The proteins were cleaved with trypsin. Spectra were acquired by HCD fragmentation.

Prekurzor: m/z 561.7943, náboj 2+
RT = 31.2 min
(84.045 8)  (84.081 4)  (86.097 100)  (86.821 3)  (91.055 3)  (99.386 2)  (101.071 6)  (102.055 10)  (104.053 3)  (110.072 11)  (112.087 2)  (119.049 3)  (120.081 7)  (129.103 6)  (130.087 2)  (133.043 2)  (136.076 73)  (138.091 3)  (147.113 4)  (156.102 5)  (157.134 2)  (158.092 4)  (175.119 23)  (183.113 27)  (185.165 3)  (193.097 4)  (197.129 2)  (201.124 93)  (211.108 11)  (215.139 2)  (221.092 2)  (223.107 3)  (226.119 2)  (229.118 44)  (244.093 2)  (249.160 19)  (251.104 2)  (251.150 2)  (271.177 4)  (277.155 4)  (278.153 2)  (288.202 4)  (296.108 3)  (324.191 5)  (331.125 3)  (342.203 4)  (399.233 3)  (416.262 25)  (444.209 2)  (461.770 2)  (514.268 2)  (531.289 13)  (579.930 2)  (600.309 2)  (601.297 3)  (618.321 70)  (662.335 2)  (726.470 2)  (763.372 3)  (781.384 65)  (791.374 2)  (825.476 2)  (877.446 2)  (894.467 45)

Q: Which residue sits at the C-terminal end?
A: Arginine, symbol R.

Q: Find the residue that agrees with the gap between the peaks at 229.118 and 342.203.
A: The gap comes to 113.085. The residue that fits is leucine or isoleucine (L/I), residue mass 113.084.

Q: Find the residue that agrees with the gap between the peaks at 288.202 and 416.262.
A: Measured gap 128.060 versus residue mass 128.059: a match to glutamine (Q).

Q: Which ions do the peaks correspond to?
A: 175.119 = y_1 +R; 288.202 = y_2 +L; 416.262 = y_3 +Q; 531.289 = y_4 +D; 618.321 = y_5 +S; 781.384 = y_6 +Y; 894.467 = y_7 +L; 229.118 = b_2 +EV; 342.203 = b_3 +L; 158.092 = y_1-NH3; 271.177 = y_2-NH3; 399.233 = y_3-NH3; 600.309 = y_5-H2O; 601.297 = y_5-NH3; 763.372 = y_6-H2O; 877.446 = y_7-NH3; 211.108 = b_2-H2O; 324.191 = b_3-H2O; 102.055 = a_1; 201.124 = a_2; 223.107 = int(YS-CO); 244.093 = int(DQ); 249.160 = int(LY-CO); 251.104 = int(YS); 277.155 = int(LY); 331.125 = int(SDQ); 444.209 = int(SDQL); 84.045 = imm E-H2O; 86.097 = imm L/I; 101.071 = imm Q; 112.087 = imm R-NH3; 136.076 = imm Y

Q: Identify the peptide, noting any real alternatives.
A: EVLYSDQLR - 99%

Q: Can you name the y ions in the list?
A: y1, y2, y3, y4, y5, y6 and y7.